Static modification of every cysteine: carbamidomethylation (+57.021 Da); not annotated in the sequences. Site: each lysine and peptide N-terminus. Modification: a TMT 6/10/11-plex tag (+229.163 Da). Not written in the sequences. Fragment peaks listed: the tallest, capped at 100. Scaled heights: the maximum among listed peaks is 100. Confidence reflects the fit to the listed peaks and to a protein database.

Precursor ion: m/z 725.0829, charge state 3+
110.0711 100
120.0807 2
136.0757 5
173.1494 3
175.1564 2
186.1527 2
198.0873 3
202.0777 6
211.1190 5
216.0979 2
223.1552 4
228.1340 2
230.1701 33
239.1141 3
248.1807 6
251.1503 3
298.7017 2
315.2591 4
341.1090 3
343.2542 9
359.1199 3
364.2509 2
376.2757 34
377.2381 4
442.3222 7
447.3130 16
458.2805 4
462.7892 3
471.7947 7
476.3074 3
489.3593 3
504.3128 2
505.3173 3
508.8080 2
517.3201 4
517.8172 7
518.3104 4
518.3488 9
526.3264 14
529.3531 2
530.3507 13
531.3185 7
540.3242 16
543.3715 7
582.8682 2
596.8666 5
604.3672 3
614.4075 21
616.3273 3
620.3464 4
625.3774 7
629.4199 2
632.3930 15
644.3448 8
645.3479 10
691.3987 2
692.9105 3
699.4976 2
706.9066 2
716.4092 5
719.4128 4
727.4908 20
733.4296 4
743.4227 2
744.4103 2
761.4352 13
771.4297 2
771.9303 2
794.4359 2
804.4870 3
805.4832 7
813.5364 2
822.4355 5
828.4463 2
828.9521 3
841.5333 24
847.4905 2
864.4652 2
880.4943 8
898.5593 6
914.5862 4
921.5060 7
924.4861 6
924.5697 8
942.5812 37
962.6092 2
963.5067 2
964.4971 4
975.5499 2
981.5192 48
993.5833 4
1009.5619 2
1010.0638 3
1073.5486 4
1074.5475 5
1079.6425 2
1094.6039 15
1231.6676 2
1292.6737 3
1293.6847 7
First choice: LVTALNTHIGYENAAK, very high
Mods: only the fixed ones | Chemical formula: C92[13C]8H163N23[15N]2O28 | Precursor mass error: -1.8 ppm | Share of listed intensity explained: 69% | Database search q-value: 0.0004 | Neutral mass: 2172.227 Da
Fragment annotation:
ion	m/z
imm. H	110.0711
imm. Y	136.0757
int NT-18	198.0873
int TH-28	211.1190
int NT	216.0979
int HI-28	223.1552
int LN	228.1340
tag ion	230.1701
int TH	239.1141
int HI	251.1503
a1	315.2591
b1	343.2542
y1	376.2757
b2	442.3222
y2	447.3130
y3	518.3488
b8-18(2+)	531.3185
b8(2+)	540.3242
b3	543.3715
b9(2+)	596.8666
b4	614.4075
b10(2+)	625.3774
y4	632.3930
a5	699.4976
b11(2+)	706.9066
parent-17(3+)	719.4128
b5	727.4908
y5-18	743.4227
y5-17	744.4103
y5	761.4352
b12(2+)	771.4297
b12(2+)+i	771.9303
a6	813.5364
b13(2+)	828.4463
b13(2+)+i	828.9521
b6	841.5333
a7	914.5862
b7-18	924.5697
b7	942.5812
y7-18	963.5067
y7-17	964.4971
y7	981.5192
b8	1079.6425
y8	1094.6039
y9	1231.6676

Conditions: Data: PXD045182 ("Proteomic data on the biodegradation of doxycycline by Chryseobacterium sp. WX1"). Source species: Chryseobacterium sp. P567. Sample conditions: strain: WX1; material: cells; time: 24 h; medium: doxycycline degradation medium. The digestion used trypsin. Which instrument and fragmentation? Orbitrap Exploris 480 and HCD.